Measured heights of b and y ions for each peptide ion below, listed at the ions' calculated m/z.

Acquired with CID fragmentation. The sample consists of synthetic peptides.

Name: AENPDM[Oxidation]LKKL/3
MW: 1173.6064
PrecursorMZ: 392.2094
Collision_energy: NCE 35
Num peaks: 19
132.102 1 y1+
201.087 13 b2+
251.192 1 y4++
260.197 1 y2+
315.130 2 b3+
324.709 1 y5++
382.223 1 y6++
430.749 20 y7++
487.771 100 y8++
501.376 1 y4+
522.263 1 b9++
527.210 1 b5+
552.292 6 y9++
648.411 1 y5+
674.245 1 b6+
763.438 1 y6+
787.329 1 b7+
860.491 1 y7+
974.534 1 y8+

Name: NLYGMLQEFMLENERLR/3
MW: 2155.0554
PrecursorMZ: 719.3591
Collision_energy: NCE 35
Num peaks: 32
222.656 1 y3++
228.134 2 b2+
287.177 1 y4++
288.203 1 y2+
344.198 1 y5++
391.198 5 b3+
408.720 1 y6++
444.304 1 y3+
448.219 1 b4+
465.262 1 y7++
530.782 1 y8++
573.347 1 y4+
579.260 1 b5+
604.316 1 y9++
668.838 1 y10++
687.390 1 y5+
692.344 1 b6+
732.867 3 y11++
789.409 5 y12++
816.432 1 y6+
820.402 1 b7+
854.929 4 y13++
883.440 38 y14++
929.516 1 y7+
949.445 1 b8+
964.971 100 y15++
991.479 1 b16++
1021.514 1 y16++
1060.557 1 y8+
1096.513 1 b9+
1207.625 1 y9+
1340.638 1 b11+

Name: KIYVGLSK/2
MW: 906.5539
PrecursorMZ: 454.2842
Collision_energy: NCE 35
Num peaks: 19
147.113 3 y1+
234.145 6 y2+
242.186 5 b2+
252.163 1 y5++
281.173 1 b5++
333.695 1 y6++
337.715 1 b6++
347.229 1 y3+
381.231 1 b7++
390.237 1 y7++
404.250 11 y4+
405.250 5 b3+
503.319 12 y5+
504.318 6 b4+
561.340 1 b5+
666.382 100 y6+
674.424 7 b6+
761.456 7 b7+
779.466 79 y7+

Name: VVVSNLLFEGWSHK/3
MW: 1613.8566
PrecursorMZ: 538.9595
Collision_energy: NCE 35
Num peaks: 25
186.106 1 y3++
199.144 6 b2+
279.145 1 y4++
298.213 1 b3+
307.656 1 y5++
371.204 1 y3+
385.245 1 b4+
499.287 1 b5+
502.253 1 y8++
558.795 1 y9++
612.372 1 b6+
614.305 1 y5+
615.817 1 y10++
659.333 9 y11++
708.867 100 y12++
725.456 1 b7+
734.883 3 b13++
743.347 3 y6+
758.401 6 y13++
872.524 1 b8+
890.416 1 y7+
1001.567 1 b9+
1003.500 1 y8+
1116.584 1 y9+
1331.699 1 b12+

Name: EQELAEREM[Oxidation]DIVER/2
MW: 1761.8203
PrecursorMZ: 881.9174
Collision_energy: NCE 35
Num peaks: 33
258.108 1 b2+
304.162 2 y2+
387.151 1 b3+
403.230 2 y3+
454.213 1 y7++
493.233 1 b8++
500.235 7 b4+
516.314 100 y4+
532.264 7 y8++
566.751 1 b9++
571.272 1 b5+
596.785 2 y9++
624.264 1 b10++
631.341 3 y5+
632.304 2 y10++
688.846 16 y11++
700.315 2 b6+
730.340 1 b12++
753.367 4 y12++
778.376 5 y6+
794.862 1 b13++
817.396 20 y13++
856.416 3 b7+
907.419 3 y7+
985.458 7 b8+
1063.520 3 y8+
1132.494 2 b9+
1192.563 1 y9+
1247.521 55 b10+
1263.600 1 y10+
1360.605 3 b11+
1459.673 3 b12+
1588.716 8 b13+